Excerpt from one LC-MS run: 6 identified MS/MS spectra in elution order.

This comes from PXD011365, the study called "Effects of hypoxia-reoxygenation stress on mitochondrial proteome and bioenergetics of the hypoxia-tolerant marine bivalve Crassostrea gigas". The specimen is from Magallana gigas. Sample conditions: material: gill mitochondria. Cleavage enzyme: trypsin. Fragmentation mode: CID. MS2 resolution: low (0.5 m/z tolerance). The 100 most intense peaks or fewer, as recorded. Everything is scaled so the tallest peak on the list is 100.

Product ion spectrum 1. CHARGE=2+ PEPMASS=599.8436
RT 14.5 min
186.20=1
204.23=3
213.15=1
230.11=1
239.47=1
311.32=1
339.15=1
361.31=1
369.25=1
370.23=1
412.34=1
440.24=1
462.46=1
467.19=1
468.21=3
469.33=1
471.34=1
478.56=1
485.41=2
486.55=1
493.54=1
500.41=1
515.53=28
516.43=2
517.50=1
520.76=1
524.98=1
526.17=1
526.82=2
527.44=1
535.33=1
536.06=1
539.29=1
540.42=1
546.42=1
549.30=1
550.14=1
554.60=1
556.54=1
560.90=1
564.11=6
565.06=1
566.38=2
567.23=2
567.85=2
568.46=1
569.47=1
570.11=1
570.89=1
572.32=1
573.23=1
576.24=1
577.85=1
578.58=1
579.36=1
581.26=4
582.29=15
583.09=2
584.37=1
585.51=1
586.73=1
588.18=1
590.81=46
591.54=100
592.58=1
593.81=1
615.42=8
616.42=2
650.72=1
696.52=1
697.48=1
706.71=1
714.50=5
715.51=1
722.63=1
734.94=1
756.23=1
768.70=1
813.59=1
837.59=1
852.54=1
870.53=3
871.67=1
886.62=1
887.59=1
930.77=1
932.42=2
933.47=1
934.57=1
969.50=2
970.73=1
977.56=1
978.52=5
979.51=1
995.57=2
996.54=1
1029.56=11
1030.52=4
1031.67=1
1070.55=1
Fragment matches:
y2	204.23
y6	615.42
y7	714.50
y9	870.53
b10	995.57
b5-NH3	468.21
b10-NH3	978.52
prec-H2O++	590.81
b5-NH3 isotope	469.33
y6 isotope	616.42
y7 isotope	715.51
y9 isotope	871.67
b10-NH3 isotope	979.51
b10 isotope	996.54
Call: QTVGVVPAKDGK (0.99)
Elemental formula: C52H91N15O17

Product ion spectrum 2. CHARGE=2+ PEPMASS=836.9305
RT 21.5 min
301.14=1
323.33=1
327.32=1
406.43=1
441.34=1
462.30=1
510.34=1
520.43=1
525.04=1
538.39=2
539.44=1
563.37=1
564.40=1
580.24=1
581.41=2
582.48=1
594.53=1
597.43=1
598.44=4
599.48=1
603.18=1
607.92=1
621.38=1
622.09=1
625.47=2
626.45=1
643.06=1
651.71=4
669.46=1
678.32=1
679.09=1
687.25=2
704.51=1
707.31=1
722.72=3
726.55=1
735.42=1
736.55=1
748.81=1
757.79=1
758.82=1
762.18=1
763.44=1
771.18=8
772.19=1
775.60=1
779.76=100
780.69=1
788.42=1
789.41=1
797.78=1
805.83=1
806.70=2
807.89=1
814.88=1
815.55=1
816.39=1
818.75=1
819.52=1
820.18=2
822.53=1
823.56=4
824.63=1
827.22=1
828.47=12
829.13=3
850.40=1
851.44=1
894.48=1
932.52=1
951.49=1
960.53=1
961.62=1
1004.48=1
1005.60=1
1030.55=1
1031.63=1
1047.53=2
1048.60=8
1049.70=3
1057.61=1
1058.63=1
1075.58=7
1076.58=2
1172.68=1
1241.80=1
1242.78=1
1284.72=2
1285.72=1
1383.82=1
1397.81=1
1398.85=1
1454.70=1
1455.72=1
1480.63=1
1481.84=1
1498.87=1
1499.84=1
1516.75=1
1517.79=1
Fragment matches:
y5	598.44
y8	823.56
y11	1048.60
y14++	687.25
y16++	779.76
b6	625.47
b12	1075.58
y5-NH3	581.41
y13-NH3	1284.72
y5-NH3 isotope	582.48
y5 isotope	599.48
b6 isotope	626.45
y8 isotope	824.63
y11 isotope	1049.70
b12 isotope	1076.58
y13-NH3 isotope	1285.72
Call: DNAAPRPGAPGAPPQTR (0.90)
Elemental formula: C70H113N25O23

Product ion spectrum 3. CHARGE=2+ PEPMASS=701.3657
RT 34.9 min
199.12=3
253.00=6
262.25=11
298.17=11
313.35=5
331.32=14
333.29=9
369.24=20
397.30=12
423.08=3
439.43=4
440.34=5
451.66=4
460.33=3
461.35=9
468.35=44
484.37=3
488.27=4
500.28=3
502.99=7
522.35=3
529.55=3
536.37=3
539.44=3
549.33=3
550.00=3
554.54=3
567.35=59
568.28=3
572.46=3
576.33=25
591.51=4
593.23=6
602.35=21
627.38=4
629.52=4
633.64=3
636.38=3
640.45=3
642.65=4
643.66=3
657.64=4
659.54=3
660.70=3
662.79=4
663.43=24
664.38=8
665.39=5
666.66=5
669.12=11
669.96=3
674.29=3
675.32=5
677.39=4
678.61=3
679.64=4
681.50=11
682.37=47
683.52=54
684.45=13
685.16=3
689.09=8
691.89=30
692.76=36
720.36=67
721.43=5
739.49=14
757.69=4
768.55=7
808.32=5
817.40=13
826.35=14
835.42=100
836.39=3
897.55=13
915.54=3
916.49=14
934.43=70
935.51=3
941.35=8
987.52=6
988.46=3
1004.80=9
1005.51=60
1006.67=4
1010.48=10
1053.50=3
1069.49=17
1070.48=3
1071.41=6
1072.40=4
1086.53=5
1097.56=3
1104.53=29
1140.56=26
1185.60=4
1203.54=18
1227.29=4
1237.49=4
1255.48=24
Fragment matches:
y2	262.25
y3	333.29
y4	461.35
y5	576.33
y6	663.43
y7	720.36
y8	835.42
y9	934.43
y10	1005.51
y11	1104.53
y12	1203.54
y12++	602.35
b2	199.12
b3	298.17
b4	397.30
b5	468.35
b6	567.35
b7	682.37
b8	739.49
b9	826.35
b10	941.35
b11	1069.49
b12	1140.56
b13	1255.48
y8-H2O	817.40
y9-H2O	916.49
y10-H2O	987.52
y11-H2O	1086.53
y12-H2O	1185.60
b6-H2O	549.33
a4	369.24
a5	440.34
a6	539.44
prec-H2O++	692.76
b6 isotope	568.28
y8 isotope	836.39
y9 isotope	935.51
y10 isotope	1006.67
b11 isotope	1070.48
Call: VVVVAVDGSDQADK (0.99)
Elemental formula: C59H100N16O23

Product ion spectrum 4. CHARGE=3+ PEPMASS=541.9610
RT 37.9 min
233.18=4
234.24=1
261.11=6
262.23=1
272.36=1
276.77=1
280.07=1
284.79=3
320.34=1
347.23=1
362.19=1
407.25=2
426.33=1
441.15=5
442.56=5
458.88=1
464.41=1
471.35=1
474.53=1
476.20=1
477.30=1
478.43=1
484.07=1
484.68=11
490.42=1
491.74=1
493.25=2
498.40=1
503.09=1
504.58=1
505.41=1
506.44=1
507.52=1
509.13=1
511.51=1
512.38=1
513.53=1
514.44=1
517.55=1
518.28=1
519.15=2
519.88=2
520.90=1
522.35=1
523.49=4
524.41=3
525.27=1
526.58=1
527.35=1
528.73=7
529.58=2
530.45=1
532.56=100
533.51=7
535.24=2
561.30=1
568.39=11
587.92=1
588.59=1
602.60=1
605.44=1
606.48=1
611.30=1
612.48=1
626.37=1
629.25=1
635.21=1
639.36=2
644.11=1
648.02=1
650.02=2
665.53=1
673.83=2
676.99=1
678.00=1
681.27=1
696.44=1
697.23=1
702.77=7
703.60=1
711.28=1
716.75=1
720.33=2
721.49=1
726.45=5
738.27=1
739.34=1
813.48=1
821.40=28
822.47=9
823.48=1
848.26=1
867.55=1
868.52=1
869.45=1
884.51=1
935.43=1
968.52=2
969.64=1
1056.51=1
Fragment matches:
y5	568.39
y5++	284.79
y6	639.36
y10++	532.56
y14++	726.45
b10++	493.25
b11++	528.73
y7-H2O	720.33
b11-H2O++	519.88
b10-H2O++ or b10-NH3++	484.68
y7-H2O isotope	721.49
Call: TAPPPPPPMVAPAQPR (0.90)
Elemental formula: C74H118N20O19S

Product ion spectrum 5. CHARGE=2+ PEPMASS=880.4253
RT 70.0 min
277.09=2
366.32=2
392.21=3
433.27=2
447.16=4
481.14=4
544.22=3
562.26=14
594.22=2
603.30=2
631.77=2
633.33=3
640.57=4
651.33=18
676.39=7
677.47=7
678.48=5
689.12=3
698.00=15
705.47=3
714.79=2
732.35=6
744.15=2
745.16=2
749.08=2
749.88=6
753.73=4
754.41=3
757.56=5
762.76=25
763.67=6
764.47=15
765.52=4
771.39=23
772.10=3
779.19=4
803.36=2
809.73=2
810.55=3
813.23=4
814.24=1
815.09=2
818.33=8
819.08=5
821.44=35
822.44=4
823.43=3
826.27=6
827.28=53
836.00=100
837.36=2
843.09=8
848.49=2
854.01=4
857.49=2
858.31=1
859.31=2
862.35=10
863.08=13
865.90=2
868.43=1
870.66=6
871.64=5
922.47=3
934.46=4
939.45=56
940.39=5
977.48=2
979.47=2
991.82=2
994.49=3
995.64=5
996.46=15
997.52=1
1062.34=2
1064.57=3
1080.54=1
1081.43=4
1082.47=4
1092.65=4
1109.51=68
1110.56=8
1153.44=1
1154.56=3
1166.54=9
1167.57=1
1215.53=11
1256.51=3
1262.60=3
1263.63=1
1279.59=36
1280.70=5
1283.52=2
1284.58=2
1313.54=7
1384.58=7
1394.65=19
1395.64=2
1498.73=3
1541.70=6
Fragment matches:
y3	366.32
y4	481.14
y5	594.22
y6	651.33
y7	764.47
y8	821.44
y9	934.46
y12	1256.51
y13	1313.54
y14	1384.58
y15	1498.73
y15++	749.88
b4	447.16
b8	826.27
b9	939.45
b10	996.46
b11	1109.51
b12	1166.54
b13	1279.59
b14	1394.65
b15	1541.70
b15++	771.39
b16++	836.00
y6-H2O	633.33
y8-H2O	803.36
b6-NH3	544.22
b9-NH3	922.47
b13-NH3	1262.60
b14++ or b7	698.00
y7 isotope	765.52
y8 isotope	822.44
b9 isotope	940.39
b10 isotope	997.52
b11 isotope	1110.56
b12 isotope	1167.57
b13-NH3 isotope	1263.63
b13 isotope	1280.70
b14 isotope	1395.64
Call: NFNAGGHQLGLGLDFEA (0.99)
Elemental formula: C78H114N22O25

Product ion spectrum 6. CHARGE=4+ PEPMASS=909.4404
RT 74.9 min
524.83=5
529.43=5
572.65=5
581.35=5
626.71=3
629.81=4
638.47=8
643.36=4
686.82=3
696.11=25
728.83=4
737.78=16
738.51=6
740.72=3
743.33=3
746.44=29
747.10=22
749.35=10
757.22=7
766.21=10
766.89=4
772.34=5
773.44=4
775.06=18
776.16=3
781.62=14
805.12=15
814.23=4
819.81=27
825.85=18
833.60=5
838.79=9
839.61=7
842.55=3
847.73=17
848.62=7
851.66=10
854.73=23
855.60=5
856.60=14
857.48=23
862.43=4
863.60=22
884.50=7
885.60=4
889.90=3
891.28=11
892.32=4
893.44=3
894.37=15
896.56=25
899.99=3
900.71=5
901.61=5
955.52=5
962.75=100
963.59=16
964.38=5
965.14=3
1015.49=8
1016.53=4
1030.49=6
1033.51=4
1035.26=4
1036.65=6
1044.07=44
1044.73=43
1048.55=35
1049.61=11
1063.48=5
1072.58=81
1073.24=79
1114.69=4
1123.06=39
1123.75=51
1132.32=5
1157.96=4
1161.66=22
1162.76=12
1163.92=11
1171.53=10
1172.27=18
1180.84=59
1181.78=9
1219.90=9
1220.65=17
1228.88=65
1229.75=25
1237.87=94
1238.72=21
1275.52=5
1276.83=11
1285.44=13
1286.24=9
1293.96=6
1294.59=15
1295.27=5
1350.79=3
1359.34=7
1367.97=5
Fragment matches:
y13++	805.12
y14++	854.73
y16++	962.75
y17++	1044.07
y18++	1072.58
y19++	1123.06
y19+++	749.35
y20++	1180.84
y21++	1237.87
y22++	1294.59
b5	529.43
b6	643.36
b7	772.34
b8	901.61
b9	1048.55
b10	1161.66
b11++	638.47
b12++	696.11
b13++	746.44
b14++	775.06
b15++	856.60
b16++	899.99
b8-NH3	884.50
b8-NH3 isotope	885.60
b9 isotope	1049.61
b10 isotope	1162.76
Call: KLSSINEEFLNDTGYSEVEDLEANLEQYKEK (0.99)
Elemental formula: C158H244N38O60